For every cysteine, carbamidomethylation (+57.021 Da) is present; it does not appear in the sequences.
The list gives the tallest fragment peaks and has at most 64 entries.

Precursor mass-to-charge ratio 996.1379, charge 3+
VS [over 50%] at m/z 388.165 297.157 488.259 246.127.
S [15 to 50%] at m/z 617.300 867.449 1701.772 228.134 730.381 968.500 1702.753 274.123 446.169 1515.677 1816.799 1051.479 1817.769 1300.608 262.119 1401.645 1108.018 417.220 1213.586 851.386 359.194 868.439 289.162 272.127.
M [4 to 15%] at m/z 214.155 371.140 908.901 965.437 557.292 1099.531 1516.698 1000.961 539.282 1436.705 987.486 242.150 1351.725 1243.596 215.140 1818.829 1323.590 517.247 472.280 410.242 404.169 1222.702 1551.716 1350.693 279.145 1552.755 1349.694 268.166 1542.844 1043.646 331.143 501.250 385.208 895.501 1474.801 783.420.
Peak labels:
m/z 289.162: y2 +NR
m/z 417.220: y3 +Q
m/z 488.259: y4 +A
m/z 617.300: y5 +E
m/z 730.381: y6 +L
m/z 867.449: y7 +H
m/z 968.500: y8 +T
m/z 1099.531: y9 +M
m/z 1213.586: y10 +N
m/z 1300.608: y11 +S
m/z 1401.645: y12 +T
m/z 1515.677: y13 +N
m/z 1701.772: y15 +GE
m/z 851.386: y15^2+
m/z 1816.799: y16 +D
m/z 908.901: y16^2+
m/z 965.437: y17^2+ +I
m/z 1000.961: y18^2+ +A
m/z 1051.479: y19^2+ +T
m/z 1108.018: y20^2+ +I
m/z 1243.596: y23^2+ +GDV
m/z 1436.705: y26^2+ +LCI
m/z 228.134: b2 +NL
m/z 388.165: b3 +C
m/z 501.250: b4 +I
m/z 371.140: b3-NH3
m/z 868.439: b8-NH3
m/z 215.140: internal-IT
m/z 246.127: internal-LC-CO
m/z 272.127: internal-GDV
m/z 274.123: internal-LC
m/z 331.143: internal-CIG
m/z 385.208: internal-IGDV
m/z 446.169: internal-CIGD
Best match: NLCIGDVITAIDGENTSNMTHLEAQNR (confidence 99%)
Chemical formula: C121H200N38O46S2
Precursor mass error: -0.1 ppm
Intensity explained: 69%
Cleavages seen: 22 of 26
Protein's organism: Homo sapiens
Measured neutral mass: 2985.392 Da
Order taken from the database: G5-V7, G13-E14, N26-R27

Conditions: Sample origin: Homo sapiens. Experimental condition: material: colon mucosa biopsy (sigmoid); clinical group: ulcerative colitis (non-inflamed tissue); method: nanoLC C18, Q Exactive Plus, positive DDA, label-free. Fragmentation = HCD.